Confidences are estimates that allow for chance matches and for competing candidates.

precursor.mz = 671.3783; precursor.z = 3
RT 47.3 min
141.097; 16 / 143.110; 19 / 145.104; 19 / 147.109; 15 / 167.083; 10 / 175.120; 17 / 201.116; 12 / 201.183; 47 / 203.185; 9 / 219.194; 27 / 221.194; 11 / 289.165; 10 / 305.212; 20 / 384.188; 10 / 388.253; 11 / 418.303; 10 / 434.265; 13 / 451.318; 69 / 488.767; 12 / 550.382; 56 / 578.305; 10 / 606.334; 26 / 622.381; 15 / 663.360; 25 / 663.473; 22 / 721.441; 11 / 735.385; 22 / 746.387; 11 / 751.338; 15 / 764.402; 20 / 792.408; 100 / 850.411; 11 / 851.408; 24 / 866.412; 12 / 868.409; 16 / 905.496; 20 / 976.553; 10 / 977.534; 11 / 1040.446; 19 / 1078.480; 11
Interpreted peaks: 451.318 is y1+ +K(itraq8) | 550.382 is y2+ +V | 663.473 is y3+ +L | 578.305 is b3+ +(itraq8)-ESG | 792.408 is b5+ +VD | 905.496 is b6+ +I | 305.212 is tag ion
Candidate peptides:
  (itraq8)-ESGVDIAAGNMLVK(itraq8) 0.90
Modifications: an iTRAQ 8-plex tag on the N-terminus and an iTRAQ 8-plex tag on K14 | Formula: C73[13C]14H150N22[15N]2O27S | Explained intensity: 36% | Bond coverage: 6 of 13 | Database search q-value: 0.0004 | Protein match: Trifunctional purine biosynthetic protein adenosine-3 (GART, P22102) | Species: Homo sapiens | Observed mass: 2011.113 Da

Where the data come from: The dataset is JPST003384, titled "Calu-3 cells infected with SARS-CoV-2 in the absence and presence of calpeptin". Sample organism: Homo sapiens. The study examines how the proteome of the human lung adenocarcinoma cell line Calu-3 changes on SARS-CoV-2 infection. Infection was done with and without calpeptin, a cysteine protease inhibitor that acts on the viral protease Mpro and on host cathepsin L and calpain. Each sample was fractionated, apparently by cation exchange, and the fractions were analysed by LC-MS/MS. Sample conditions: strain: Calu-3; material: cells. Enzyme used for proteolysis: trypsin. MS instrument: TripleTOF 5600.